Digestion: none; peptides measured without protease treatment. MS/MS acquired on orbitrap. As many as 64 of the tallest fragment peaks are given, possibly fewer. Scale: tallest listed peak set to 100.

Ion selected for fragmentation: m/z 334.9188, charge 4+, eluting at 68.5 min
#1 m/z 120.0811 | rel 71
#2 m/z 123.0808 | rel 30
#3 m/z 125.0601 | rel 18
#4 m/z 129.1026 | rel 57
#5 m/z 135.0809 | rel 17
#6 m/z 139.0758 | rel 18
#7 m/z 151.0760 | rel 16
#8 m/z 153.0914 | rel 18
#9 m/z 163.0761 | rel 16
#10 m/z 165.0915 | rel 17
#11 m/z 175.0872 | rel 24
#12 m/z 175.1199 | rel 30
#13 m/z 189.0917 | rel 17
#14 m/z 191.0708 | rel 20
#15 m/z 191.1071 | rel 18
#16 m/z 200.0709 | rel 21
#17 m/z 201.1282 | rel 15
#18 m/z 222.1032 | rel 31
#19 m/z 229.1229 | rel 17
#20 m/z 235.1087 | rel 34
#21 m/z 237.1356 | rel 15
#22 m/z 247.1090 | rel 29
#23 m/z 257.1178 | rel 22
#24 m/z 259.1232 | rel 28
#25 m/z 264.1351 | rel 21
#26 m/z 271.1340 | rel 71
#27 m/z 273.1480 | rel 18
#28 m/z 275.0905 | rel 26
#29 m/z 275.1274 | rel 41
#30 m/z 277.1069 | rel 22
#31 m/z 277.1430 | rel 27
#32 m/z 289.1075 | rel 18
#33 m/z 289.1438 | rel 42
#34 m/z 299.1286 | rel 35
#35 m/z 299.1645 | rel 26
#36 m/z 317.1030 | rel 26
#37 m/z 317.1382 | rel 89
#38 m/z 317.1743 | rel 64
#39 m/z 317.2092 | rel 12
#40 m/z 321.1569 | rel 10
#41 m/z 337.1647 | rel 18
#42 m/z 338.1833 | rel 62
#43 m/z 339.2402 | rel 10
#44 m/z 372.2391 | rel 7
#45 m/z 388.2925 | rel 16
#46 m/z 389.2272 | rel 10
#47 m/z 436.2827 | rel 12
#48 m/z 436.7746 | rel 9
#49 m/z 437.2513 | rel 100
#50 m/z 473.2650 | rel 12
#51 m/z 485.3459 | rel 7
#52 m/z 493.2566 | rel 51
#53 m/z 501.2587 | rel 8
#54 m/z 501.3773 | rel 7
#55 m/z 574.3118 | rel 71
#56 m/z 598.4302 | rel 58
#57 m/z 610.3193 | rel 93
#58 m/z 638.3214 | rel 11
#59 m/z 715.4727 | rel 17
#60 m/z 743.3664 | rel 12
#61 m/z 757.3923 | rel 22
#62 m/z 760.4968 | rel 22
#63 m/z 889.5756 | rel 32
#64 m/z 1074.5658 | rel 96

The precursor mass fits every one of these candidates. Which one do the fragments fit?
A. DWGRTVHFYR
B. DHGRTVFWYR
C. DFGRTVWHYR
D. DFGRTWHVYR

D, i.e. DFGRTWHVYR. Totals of matched b and y ions: 2 for A, 2 for B, 4 for C and 6 for D.

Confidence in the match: 0.99
Annotated peaks:
120.08  imm. F
175.12  y(1)+
235.11  a(2)+
289.14  b(5)++
321.16  y(2)-NH3+
338.18  y(2)+
437.25  y(3)+
501.26  int(GRTW)
574.31  y(4)+
743.37  y(5)-NH3+
1074.57  y(8)+